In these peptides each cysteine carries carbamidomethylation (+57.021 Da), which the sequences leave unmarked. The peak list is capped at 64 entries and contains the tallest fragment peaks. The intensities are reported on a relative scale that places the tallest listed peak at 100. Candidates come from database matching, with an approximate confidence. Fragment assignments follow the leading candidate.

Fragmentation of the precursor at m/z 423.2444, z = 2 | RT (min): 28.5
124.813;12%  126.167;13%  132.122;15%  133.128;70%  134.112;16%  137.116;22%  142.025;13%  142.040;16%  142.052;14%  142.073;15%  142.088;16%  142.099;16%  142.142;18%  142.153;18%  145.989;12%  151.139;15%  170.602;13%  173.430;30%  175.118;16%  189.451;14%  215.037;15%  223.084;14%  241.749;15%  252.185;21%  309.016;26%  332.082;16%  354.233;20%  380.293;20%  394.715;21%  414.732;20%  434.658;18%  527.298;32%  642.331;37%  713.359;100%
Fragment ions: y1+ +K[Label:2H(4)] 151.14, y2+ +T 252.19, y5+ +SST 527.30, y6+ +D 642.33, y7+ +A 713.36, y1-H2O+ 133.13, y1-NH3+ 134.11, precursor-NH3++ 414.73
Best hit: K[Label:2H(4)]ADSSTTK[Label:2H(4)]
Conf.: confident
Modifications: a SILAC label on K1 and a SILAC label on K8; Elemental formula: C33H52[2H]8N10O15; Bonds covered: 5 of 7; Taxon: Homo sapiens; Measured neutral mass: 844.474 Da; Order taken from the database: S4-T6

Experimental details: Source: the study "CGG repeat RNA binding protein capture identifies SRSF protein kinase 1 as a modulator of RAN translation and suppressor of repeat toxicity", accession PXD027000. Species sampled: Homo sapiens. Recorded for this sample: strain: HEK293T; material: cells; extract: FLAG pull-down of PP7-tagged RNA. The sample was digested using trypsin. The measurements used Orbitrap Fusion as the mass spectrometer and HCD for fragmentation.